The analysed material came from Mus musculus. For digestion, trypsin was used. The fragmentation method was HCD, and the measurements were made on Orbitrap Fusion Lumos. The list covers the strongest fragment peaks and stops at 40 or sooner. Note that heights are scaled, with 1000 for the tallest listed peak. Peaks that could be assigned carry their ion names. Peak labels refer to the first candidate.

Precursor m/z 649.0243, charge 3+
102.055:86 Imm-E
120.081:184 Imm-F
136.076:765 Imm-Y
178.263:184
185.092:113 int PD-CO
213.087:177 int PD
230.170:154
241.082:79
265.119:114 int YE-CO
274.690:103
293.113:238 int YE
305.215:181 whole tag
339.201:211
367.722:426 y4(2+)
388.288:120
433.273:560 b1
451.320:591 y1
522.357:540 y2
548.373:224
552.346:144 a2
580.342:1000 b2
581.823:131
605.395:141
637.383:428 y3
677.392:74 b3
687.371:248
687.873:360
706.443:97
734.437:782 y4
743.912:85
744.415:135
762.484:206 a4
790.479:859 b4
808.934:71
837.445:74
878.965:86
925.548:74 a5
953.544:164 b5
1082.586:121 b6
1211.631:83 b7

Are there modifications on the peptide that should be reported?
Yep: a TMTpro tag on the N-terminus and a TMTpro tag on K11.

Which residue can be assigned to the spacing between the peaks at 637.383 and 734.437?
For a gap of 97.054, the match is proline (P), with residue mass 97.053.

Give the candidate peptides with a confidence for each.
  [+304.2071]-QFPLYEEPDAK[+304.2071] | very high

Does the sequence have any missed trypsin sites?
Missed sites: 0.

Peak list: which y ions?
y1, y2, y3 and y4.

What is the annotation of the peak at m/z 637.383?
The peak at m/z 637.383 is the ion y3, which here means the last 3 residues (DAK), charge 1+.

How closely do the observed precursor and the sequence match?
Calculated m/z: 649.0236; error: +1.1 ppm.